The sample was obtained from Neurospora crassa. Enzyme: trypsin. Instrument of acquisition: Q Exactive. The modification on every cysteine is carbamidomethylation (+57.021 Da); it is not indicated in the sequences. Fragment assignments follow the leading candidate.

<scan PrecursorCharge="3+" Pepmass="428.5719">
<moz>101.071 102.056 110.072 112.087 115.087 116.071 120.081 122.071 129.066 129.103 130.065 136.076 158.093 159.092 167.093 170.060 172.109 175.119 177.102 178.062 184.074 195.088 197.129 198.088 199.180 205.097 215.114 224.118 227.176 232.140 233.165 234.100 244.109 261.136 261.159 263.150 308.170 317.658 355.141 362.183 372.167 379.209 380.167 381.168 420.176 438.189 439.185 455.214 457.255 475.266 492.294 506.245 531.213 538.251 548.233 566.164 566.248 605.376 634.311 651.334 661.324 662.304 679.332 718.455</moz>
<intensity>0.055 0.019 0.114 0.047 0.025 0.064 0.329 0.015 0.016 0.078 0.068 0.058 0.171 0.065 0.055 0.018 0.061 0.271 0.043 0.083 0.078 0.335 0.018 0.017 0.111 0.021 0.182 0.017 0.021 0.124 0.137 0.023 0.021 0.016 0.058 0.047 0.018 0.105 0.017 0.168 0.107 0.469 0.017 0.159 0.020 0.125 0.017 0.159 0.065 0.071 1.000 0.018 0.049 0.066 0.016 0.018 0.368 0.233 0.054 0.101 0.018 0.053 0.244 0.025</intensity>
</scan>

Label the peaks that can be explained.
| m/z | ion |
|---|---|
| 175.119 | y1 +R |
| 232.140 | y2 +G |
| 379.209 | y3 +F |
| 492.294 | y4 +L |
| 605.376 | y5 +I |
| 718.455 | y6 +I |
| 195.088 | b2 +GH |
| 381.168 | b3 +W |
| 438.189 | b4 +G |
| 566.248 | b5 +Q |
| 679.332 | b6 +I |
| 158.093 | y1-NH3 |
| 215.114 | y2-NH3 |
| 362.183 | y3-NH3 |
| 475.266 | y4-NH3 |
| 420.176 | b4-H2O |
| 548.233 | b5-H2O |
| 661.324 | b6-H2O |
| 662.304 | b6-NH3 |
| 167.093 | a2 |
| 538.251 | a5 |
| 651.334 | a6 |
| 177.102 | internal FG-CO |
| 199.180 | internal II-CO |
| 205.097 | internal FG |
| 227.176 | internal II |
| 233.165 | internal LF-CO |
| 244.109 | internal WG |
| 261.159 | internal LF |
| 372.167 | internal WGQ |
| 101.071 | Q immonium |
| 110.072 | H immonium |
| 112.087 | R-NH3 immonium |
| 120.081 | F immonium |
| 159.092 | W immonium |

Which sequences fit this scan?
GHWGQIILFGR
Assignment confidence: very high

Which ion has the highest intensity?
The ion observed at m/z 492.294 is y4. It represents the last 4 residues (LFGR), charge 1+.